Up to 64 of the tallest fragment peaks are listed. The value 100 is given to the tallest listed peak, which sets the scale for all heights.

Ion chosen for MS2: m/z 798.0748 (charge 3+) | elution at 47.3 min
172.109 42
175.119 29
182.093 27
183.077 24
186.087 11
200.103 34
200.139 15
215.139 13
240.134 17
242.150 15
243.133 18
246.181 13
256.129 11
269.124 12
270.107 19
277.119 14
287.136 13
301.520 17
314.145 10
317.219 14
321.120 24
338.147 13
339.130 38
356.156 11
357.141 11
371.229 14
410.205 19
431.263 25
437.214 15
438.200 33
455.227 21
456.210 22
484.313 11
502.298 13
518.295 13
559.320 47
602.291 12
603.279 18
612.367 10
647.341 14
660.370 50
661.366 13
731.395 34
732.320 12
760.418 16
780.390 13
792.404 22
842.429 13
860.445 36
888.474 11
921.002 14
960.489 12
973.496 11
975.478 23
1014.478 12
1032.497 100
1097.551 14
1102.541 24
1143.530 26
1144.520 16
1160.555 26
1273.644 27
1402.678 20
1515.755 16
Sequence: QASSVFEKLELQGDEATGANAVK (0.99)
Modified residues: none
Elemental formula: C102H166N28O38
Calculated mass: 2391.1918 Da
Mass error: +4.5 ppm
Intensity explained: 73%
Backbone bonds with an ion: 17 of 22
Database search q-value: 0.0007
Protein match: Chaperonin GroEL (groL, A0ABY6I7C9)
Species: Streptomyces peucetius
Stretches of unproven order: Q1-A2, S4-V5, F6-K8, V22-K23
Annotated peaks: [(246.181, "y2"), (317.219, "y3"), (431.263, "y4"), (502.298, "y5"), (559.320, "y6"), (660.370, "y7"), (731.395, "y8"), (860.445, "y9"), (975.478, "y10"), (1032.497, "y11"), (1160.555, "y12"), (1273.644, "y13"), (1402.678, "y14"), (1515.755, "y15"), (960.489, "y18^2"), (200.103, "b2"), (287.136, "b3"), (842.429, "y9-18"), (1014.478, "y11-18"), (1143.530, "y12-17"), (182.093, "b2-18"), (183.077, "b2-17"), (269.124, "b3-18"), (270.107, "b3-17"), (356.156, "b4-18"), (357.141, "b4-17"), (455.227, "b5-18"), (456.210, "b5-17"), (602.291, "b6-18"), (603.279, "b6-17"), (732.320, "b7-17"), (973.496, "b9-17"), (1102.541, "b10-17"), (172.109, "a2"), (792.404, "precursor-17^3"), (186.087, "internal QG"), (215.139, "internal LE-28"), (242.150, "internal LQ"), (243.133, "internal LE"), (277.119, "internal FE"), (314.145, "internal GANA"), (371.229, "internal EKL"), (484.313, "internal KLEL"), (518.295, "internal FEKL")]

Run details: The biological source of the sample is Streptomyces peucetius subsp. caesius. Proteins were cut into peptides with trypsin. Fragmentation by HCD; spectra measured on Q Exactive HF.